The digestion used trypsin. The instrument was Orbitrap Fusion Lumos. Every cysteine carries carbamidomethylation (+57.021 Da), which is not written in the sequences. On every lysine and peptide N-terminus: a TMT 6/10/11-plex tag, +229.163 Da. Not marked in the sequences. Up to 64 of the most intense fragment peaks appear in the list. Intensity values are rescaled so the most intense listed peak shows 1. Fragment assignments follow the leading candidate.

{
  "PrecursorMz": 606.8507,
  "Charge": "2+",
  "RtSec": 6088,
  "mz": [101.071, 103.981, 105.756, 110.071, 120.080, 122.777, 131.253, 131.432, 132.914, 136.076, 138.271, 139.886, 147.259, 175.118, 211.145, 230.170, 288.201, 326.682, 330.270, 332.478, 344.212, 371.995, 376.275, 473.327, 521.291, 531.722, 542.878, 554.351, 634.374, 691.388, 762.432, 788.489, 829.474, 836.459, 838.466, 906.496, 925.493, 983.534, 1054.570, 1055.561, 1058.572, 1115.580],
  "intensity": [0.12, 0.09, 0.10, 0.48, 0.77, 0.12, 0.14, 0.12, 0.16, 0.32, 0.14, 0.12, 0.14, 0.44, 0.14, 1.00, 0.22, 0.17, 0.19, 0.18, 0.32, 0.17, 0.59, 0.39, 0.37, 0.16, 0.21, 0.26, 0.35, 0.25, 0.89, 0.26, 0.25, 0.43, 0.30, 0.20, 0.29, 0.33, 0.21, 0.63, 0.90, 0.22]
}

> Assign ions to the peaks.
- 175.118: y1
- 288.201: y2
- 836.459: y7
- 521.291: b3
- 634.374: b4
- 762.432: b5
- 925.493: b6
- 101.071: Q immonium
- 120.080: F immonium
- 136.076: Y immonium
- 230.170: whole tag

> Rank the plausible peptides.
FSGLQYLR 98%

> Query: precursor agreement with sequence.
The theoretical value, m/z 606.8506, yields a relative error of +0.2 ppm.

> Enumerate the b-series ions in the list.
b3, b4, b5 and b6.

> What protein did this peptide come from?
Lumican (LUM, A0ABI7X631), residues 229 to 236.

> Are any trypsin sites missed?
No.